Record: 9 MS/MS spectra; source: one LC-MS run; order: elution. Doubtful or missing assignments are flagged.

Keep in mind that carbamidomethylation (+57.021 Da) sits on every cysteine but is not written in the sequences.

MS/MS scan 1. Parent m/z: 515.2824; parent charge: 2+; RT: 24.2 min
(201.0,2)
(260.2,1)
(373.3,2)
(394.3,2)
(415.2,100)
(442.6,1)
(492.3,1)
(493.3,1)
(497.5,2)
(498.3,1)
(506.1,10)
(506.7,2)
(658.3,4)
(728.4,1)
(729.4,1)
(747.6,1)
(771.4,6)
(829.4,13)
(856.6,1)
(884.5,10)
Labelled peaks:
829.4: y8
415.2: y8++
201.0: b2
658.3: y6-NH3
506.1: precursor-H2O++
Possible peptides:
1) VTPGATDIQK (confidence 60%)

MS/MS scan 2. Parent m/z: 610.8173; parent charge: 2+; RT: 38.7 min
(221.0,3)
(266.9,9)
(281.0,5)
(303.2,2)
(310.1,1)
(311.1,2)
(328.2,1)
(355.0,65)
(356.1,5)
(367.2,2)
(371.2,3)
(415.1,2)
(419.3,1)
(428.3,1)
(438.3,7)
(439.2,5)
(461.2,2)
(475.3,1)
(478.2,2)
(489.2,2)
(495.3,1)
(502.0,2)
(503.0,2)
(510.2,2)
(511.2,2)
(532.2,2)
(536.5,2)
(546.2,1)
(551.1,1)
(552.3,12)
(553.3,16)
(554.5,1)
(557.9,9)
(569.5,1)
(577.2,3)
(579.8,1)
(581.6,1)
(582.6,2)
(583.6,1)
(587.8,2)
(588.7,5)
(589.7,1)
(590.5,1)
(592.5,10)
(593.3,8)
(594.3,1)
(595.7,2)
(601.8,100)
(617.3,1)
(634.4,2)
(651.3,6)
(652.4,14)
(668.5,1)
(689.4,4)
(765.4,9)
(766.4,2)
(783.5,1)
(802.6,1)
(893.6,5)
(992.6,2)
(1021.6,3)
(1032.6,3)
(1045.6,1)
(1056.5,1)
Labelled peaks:
367.2: y3
553.3: y5
652.4: y6
765.4: y7
1021.6: y9
311.1: b3-NH3
552.3: b5-NH3
651.3: b6-NH3
601.8: precursor-H2O++
Possible peptides:
1) QAQQLVDAGYK (confidence 99%)
Modified residues: none; Protein match: Threonylcarbamoyladenosine tRNA methylthiotransferase MtaB (mtaB, P54462); Protein's organism: Bacillus subtilis

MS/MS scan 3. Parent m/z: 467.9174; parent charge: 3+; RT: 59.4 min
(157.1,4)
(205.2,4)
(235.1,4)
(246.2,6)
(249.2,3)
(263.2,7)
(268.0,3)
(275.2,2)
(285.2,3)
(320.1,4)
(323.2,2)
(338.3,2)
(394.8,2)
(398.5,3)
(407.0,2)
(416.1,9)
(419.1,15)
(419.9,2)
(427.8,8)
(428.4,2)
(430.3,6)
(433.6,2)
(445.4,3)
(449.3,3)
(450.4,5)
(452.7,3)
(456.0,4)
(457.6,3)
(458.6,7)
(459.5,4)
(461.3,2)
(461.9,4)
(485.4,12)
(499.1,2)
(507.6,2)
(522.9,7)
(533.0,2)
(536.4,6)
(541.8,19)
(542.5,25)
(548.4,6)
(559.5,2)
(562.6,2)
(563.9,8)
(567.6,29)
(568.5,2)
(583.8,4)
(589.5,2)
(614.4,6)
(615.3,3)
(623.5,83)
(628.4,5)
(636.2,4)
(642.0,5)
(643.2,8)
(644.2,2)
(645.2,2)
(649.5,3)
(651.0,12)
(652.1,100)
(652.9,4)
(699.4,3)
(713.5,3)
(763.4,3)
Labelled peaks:
427.8: y7++
485.4: y8++
541.8: y9++
623.5: y10++
416.1: y10+++
652.1: y11++
157.1: b2
320.1: b3
548.4: b5
419.1: y7-H2O++ or y7-NH3++
643.2: y11-H2O++ or y11-NH3++
Possible peptides:
1) VGYLDQHTVLEK (confidence 99%)
Modified residues: none; Protein match: Uncharacterized ABC transporter ATP-binding protein YfmM (yfmM, O34512); Protein's organism: Bacillus subtilis

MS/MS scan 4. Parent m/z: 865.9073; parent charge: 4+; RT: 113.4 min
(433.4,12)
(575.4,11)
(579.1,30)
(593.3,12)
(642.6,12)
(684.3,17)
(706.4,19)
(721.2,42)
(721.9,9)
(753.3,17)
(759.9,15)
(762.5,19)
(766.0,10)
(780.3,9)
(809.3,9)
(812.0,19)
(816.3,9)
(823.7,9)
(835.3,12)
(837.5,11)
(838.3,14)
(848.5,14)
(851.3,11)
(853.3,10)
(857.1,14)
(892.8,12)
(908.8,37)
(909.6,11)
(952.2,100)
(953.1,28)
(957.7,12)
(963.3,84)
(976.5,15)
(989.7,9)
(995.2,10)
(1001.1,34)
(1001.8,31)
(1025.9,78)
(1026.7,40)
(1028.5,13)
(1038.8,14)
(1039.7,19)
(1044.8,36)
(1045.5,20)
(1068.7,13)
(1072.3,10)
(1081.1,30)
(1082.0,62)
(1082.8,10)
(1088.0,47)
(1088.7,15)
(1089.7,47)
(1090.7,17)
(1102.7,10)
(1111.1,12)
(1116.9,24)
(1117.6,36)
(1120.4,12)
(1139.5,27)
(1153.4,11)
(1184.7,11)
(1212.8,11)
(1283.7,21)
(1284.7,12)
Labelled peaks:
816.3: y7
1028.5: y9
579.1: y10++
851.3: y15++
908.8: y16++
952.2: y17++
1025.9: y18++
684.3: y18+++
1089.7: y19++
759.9: y20+++
1212.8: y21++
1001.1: y26+++
1044.8: y27+++
1116.9: y29+++
575.4: b5
1184.7: b10
1283.7: b11
642.6: b11++
706.4: b12++
1139.5: y20++ or y10-NH3
1284.7: b11 M+1
Possible peptides:
1) LSEMNPDHIFVQFSDDENADKPDALKDLEK (confidence 99%)
Modified residues: none; Protein match: Iron-uptake system-binding protein (feuA, P40409); Protein's organism: Bacillus subtilis

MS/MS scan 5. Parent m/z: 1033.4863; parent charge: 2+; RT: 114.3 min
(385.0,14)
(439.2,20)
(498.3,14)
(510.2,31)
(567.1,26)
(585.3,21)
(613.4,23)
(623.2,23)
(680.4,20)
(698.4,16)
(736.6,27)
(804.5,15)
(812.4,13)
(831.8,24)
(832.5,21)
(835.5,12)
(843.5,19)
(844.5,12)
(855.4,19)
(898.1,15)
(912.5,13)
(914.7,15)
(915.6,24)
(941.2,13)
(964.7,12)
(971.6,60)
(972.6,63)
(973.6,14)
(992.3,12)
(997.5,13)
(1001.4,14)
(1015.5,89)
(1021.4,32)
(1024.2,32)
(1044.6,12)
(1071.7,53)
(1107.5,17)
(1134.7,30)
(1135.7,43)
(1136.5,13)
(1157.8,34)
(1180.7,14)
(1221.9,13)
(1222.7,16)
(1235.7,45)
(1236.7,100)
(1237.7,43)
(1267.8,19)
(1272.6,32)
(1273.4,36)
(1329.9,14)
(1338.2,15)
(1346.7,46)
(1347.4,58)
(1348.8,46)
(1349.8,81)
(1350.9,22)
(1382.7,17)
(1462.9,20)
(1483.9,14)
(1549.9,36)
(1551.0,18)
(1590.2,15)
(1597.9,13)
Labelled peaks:
439.2: y3
510.2: y4
623.2: y5
736.6: y6
835.5: y7
964.7: y8
1180.7: y10
1267.8: y11
1382.7: y12
1483.9: y13
1597.9: y14
1001.4: b9
1024.2: precursor-H2O++
Possible peptides:
1) GYTFNTDSDTEVLLATYR (confidence 90%)
Modified residues: none; Protein match: Asparagine synthetase [glutamine-hydrolyzing] 1 (asnB, P54420); Protein's organism: Bacillus subtilis

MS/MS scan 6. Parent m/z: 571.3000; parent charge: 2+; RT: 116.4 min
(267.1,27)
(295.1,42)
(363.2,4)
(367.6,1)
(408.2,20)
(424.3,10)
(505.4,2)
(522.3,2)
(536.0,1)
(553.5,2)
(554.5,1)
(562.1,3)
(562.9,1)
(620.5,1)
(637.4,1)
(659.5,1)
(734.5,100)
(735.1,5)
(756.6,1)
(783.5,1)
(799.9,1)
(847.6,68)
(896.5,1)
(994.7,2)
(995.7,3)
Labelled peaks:
734.5: y6
847.6: y7
424.3: y7++
994.7: y8
295.1: b2
408.2: b3
896.5: b7
995.7: b8
267.1: a2
Possible peptides:
1) FFLPDEFVK (confidence 99%)
Modified residues: none; Protein match: Probable phosphatase YqeG (yqeG, P54452); Protein's organism: Bacillus subtilis

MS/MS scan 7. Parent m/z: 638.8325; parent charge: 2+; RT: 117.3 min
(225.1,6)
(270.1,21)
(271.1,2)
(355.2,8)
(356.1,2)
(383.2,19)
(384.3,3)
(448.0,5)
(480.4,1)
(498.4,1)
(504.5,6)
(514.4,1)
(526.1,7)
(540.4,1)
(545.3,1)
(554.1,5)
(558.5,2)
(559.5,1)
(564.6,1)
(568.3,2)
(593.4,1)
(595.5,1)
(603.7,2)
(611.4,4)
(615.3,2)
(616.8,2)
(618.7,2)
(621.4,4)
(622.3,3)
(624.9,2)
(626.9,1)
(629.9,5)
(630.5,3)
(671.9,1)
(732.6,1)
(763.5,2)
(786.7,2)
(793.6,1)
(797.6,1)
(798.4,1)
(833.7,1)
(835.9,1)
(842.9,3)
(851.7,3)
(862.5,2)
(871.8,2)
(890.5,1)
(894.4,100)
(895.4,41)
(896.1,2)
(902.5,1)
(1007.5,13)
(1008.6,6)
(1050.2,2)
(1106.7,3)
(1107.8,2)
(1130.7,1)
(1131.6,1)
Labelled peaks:
894.4: y7
448.0: y7++
1007.5: y8
504.5: y8++
1106.7: y9
554.1: y9++
270.1: b3
383.2: b4
355.2: a4
629.9: precursor-H2O++
384.3: b4 M+1
895.4: y7 M+1
1008.6: y8 M+1
1107.8: y9 M+1
Possible peptides:
1) GLVIPDDSFWK (confidence 99%)
Modified residues: none; Protein match: PTS system mannose-specific EIIBCA component (manP, O31645); Protein's organism: Bacillus subtilis

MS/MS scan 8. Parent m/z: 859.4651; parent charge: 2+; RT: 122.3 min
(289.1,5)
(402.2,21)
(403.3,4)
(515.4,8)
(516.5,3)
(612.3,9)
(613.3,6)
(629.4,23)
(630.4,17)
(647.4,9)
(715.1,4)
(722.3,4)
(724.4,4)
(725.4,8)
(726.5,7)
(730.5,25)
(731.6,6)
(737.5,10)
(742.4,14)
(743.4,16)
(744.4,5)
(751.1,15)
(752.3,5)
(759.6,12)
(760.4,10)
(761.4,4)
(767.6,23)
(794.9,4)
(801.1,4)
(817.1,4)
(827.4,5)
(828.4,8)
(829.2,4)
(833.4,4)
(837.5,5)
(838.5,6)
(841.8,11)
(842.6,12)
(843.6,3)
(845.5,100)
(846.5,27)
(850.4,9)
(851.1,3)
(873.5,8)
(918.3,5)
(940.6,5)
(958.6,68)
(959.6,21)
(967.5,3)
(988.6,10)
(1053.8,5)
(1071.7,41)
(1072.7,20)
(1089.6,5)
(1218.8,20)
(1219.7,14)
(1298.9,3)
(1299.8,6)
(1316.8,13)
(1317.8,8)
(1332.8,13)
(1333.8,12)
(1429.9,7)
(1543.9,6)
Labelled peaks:
402.2: y3
515.4: y4
730.5: y6
845.5: y7
958.6: y8
1071.7: y9
1218.8: y10
1332.8: y11
759.6: y13++
647.4: b6
873.5: b8
988.6: b9
1089.6: b10
1316.8: b12
1429.9: b13
1543.9: b14
612.3: y5-NH3
828.4: y7-NH3
940.6: y8-H2O
1053.8: y9-H2O
742.4: b7-H2O
743.4: b7-NH3
1299.8: b12-NH3
629.4: b6-H2O or y5
850.4: precursor-H2O++
403.3: y3 M+1
516.5: y4 M+1
731.6: y6 M+1
744.4: b7-NH3 M+1
829.2: y7-NH3 M+1
846.5: y7 M+1
959.6: y8 M+1
1072.7: y9 M+1
1219.7: y10 M+1
1317.8: b12 M+1
1333.8: y11 M+1
Possible peptides:
1) SLGQNFLIDTNILNR (confidence 99%)
Modified residues: none; Protein match: Ribosomal RNA small subunit methyltransferase A (rsmA, P37468); Protein's organism: Bacillus subtilis

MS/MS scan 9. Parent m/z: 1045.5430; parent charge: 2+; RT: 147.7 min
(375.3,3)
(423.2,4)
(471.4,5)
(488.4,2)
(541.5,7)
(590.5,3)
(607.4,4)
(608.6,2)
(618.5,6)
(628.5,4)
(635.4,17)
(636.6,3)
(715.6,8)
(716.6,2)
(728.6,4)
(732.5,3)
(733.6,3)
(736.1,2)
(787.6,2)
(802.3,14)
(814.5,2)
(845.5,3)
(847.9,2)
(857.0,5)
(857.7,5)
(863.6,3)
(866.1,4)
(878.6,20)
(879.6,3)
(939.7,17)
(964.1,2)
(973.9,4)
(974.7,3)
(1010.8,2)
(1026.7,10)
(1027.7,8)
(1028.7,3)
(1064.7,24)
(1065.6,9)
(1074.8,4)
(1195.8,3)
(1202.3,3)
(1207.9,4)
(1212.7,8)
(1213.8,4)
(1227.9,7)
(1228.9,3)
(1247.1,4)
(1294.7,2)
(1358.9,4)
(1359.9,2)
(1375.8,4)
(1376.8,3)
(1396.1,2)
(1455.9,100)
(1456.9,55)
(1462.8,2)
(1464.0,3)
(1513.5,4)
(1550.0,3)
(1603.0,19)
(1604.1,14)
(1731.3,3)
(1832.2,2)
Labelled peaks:
541.5: y5
628.5: y6
878.6: y8
1064.7: y9
1227.9: y10
1455.9: y12
728.6: y12++
1603.0: y13
802.3: y13++
866.1: y14++
939.7: y15++
488.4: b4
635.4: b5
732.5: b6
863.6: b7
1026.7: b8
1212.7: b9
1375.8: b10
1462.8: b11
471.4: b4-NH3
618.5: b5-NH3
845.5: b7-H2O
1195.8: b9-NH3
879.6: y8 M+1
1027.7: b8 M+1
1065.6: y9 M+1
1213.8: b9 M+1
1228.9: y10 M+1
1376.8: b10 M+1
1456.9: y12 M+1
1464.0: b11 M+1
1604.1: y13 M+1
Possible peptides:
1) IVFQFPMYWYSSPALLK (confidence 99%)
Modified residues: none; Protein match: Uncharacterized NAD(P)H oxidoreductase YrkL (yrkL, P54439); Protein's organism: Bacillus subtilis

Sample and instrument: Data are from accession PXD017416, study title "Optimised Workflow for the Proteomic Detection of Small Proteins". The sample was taken from Bacillus subtilis subsp. subtilis str. 168. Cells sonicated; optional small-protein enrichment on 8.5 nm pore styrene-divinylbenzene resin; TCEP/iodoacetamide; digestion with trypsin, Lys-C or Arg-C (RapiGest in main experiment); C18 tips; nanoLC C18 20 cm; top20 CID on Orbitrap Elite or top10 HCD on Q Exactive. Sample conditions: strain: 168 trp+; material: cells; extract: trypsin digest; method: LTQ Orbitrap Elite, CID. Proteins were cut into peptides with trypsin. MS2 fragmentation method: CID. MS2 resolution: low (0.5 m/z tolerance).